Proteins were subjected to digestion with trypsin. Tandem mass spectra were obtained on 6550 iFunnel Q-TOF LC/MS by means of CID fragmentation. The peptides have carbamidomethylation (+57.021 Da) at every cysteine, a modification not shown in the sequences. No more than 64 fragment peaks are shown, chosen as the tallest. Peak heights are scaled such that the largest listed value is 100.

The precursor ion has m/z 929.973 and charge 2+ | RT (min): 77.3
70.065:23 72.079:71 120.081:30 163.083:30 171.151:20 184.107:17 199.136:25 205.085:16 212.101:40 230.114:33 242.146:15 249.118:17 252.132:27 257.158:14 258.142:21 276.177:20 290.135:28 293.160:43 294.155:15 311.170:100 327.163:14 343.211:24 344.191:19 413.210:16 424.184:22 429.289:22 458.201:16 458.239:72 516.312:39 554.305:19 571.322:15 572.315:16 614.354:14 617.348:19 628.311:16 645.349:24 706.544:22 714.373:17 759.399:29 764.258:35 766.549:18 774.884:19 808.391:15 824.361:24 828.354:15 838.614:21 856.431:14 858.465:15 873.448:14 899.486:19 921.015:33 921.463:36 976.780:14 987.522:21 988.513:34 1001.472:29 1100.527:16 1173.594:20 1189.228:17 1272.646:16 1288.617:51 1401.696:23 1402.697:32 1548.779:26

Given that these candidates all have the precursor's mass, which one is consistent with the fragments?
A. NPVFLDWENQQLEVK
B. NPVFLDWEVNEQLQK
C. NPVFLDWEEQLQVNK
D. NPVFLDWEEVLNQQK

NPVFLDWEVNEQLQK, candidate B.

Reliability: 0.99
What each peak is: 70.065: immonium P | 72.079: immonium V | 120.081: immonium F | 184.107: a2 | 212.101: b2 | 257.158: y2-H2O | 258.142: y2-NH3 | 293.160: b3-H2O | 311.170: b3 | 458.239: b4 | 516.312: y4 | 554.305: b5-NH3 | 571.322: b5 | 645.349: y5 | 759.399: y6 | 774.884: y12^2 | 858.465: y7 | 921.463: precursor-NH3^2 | 987.522: y8 | 1001.472: b8 | 1100.527: b9 | 1173.594: y9 | 1288.617: y10 | 1401.696: y11 | 1402.697: y11 13C | 1548.779: y12